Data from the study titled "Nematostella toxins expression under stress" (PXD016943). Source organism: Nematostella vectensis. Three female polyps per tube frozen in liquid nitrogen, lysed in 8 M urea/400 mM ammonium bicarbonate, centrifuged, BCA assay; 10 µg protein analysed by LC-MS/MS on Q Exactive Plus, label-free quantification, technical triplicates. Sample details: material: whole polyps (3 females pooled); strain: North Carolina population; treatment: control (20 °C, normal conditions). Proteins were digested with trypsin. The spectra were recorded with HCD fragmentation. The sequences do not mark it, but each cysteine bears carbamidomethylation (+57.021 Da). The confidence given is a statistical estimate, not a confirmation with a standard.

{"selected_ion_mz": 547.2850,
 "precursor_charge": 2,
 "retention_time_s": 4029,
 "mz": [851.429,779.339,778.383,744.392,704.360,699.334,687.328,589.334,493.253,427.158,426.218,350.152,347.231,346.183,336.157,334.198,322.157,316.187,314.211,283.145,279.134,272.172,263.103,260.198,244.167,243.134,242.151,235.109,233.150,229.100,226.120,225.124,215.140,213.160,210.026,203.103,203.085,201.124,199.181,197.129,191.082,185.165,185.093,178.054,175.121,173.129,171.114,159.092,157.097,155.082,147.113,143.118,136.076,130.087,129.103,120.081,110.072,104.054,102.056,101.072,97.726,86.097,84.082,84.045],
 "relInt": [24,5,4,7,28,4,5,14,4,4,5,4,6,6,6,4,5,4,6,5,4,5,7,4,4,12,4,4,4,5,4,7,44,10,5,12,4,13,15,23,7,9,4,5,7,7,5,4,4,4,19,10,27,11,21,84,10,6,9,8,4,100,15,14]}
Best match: ELFDNQSIK (near certain, 99%)
Modifications: none | Calculated monoisotopic mass: 1092.5451 Da | Precursor mass error: +9.4 ppm | Bonds covered: 6 of 8 | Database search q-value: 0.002 | Observed mass: 1092.555 Da | Residues the ladder does not order: E1-L2, N5-Q6
Explained peaks: 84.045 is immonium E-H2O, 84.082 is immonium K-NH3, 86.097 is immonium L/I, 101.072 is immonium Q, 102.056 is a1, 120.081 is immonium F, 129.103 is y1-H2O, 130.087 is y1-NH3, 147.113 is y1, 173.129 is int(SI-CO), 201.124 is int(SI), 215.140 is a2, 225.124 is b2-H2O, 235.109 is int(FD-CO), 243.134 is b2, 260.198 is y2, 263.103 is int(FD), 347.231 is y3, 426.218 is y7++, 589.334 is y5, 687.328 is y6-NH3, 704.360 is y6, 851.429 is y7